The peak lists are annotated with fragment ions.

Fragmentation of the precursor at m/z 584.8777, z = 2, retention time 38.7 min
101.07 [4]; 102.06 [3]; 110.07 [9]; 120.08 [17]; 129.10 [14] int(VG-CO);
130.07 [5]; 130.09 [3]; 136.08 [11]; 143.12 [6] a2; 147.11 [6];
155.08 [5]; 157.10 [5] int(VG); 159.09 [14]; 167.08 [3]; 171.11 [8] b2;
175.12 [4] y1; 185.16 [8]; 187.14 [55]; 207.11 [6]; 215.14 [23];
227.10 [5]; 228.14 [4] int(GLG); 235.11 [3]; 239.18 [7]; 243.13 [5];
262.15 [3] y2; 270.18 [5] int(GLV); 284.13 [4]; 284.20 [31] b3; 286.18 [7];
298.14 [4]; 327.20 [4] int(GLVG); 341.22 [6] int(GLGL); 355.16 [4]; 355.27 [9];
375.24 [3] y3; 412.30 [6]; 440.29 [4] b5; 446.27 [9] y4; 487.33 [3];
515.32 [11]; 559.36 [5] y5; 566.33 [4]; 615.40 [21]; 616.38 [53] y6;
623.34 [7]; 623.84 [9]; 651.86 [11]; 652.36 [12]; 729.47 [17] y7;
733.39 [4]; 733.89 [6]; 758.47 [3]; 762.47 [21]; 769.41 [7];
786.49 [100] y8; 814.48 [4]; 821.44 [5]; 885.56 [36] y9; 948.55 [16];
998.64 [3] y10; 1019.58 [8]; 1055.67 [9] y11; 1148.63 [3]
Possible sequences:
1) LGLVGLGLAISR, very strong
PTMs: none; Elemental formula: C53H97N15O14; Precursor mass error: +5.9 ppm; Intensity explained: 46%; Bonds covered: 11 of 11; From protein: histidine kinase (DVU_3335, Q725U0); Location: 538-549; Neutral mass: 1167.741 Da; Order not shown by the fragments: none
Likely also present: TLAYGPEAWFGAALRK, 3+, precursor 584.32. Ions: y1 (147.11), b2 (215.14), b3 (286.18), y6 (615.40), y7 (762.47), y8 (948.55), y9 (1019.58), y10 (1148.63)

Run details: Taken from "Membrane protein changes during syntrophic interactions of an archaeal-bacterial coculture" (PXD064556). Species in the dataset: Nitratidesulfovibrio vulgaris str. Hildenborough and Methanococcus maripaludis S2. Experimental condition: material: whole cells; medium: CCMA medium, anaerobic, 37 °C; time: stationary phase. Peptides were produced with trypsin as the protease. Which instrument and fragmentation? Orbitrap Exploris 480 and HCD.